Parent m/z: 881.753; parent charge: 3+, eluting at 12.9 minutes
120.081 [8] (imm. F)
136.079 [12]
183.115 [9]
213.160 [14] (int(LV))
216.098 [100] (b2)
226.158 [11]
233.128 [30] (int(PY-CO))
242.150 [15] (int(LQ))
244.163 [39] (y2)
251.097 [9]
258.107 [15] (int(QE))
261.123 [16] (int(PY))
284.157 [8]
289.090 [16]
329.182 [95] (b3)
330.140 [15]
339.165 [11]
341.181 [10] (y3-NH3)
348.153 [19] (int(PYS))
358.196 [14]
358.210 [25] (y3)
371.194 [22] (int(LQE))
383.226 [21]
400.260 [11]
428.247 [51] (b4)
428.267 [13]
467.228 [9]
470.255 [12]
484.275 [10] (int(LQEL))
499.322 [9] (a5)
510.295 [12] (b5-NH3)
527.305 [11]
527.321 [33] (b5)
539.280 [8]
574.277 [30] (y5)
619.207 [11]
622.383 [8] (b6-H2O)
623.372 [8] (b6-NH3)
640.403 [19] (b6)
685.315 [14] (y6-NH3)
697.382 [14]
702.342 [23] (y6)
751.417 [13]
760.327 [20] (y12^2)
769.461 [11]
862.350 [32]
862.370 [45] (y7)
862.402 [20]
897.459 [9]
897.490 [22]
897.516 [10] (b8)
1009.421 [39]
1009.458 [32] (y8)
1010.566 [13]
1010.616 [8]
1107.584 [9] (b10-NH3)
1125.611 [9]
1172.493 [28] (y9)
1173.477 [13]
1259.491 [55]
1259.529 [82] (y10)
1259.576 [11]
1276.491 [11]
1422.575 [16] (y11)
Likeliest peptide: TNLVVLQELNPYSYFC[+57.0215]QSENPK
Chance of being right: 0.99
PTMs: carbamidomethylation on C16
Elemental formula: C118H179N29O38S
Matched intensity: 64%
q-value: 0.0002
Observed mass: 2642.237 Da
Order taken from the database: T1-N2, Q7-E8, L9-N10, S18-E19, P21-K22

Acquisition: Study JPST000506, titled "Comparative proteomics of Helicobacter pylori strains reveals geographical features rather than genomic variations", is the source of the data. Experimental condition: organism: Helicobacter pylori. Peptides were generated by digestion with trypsin.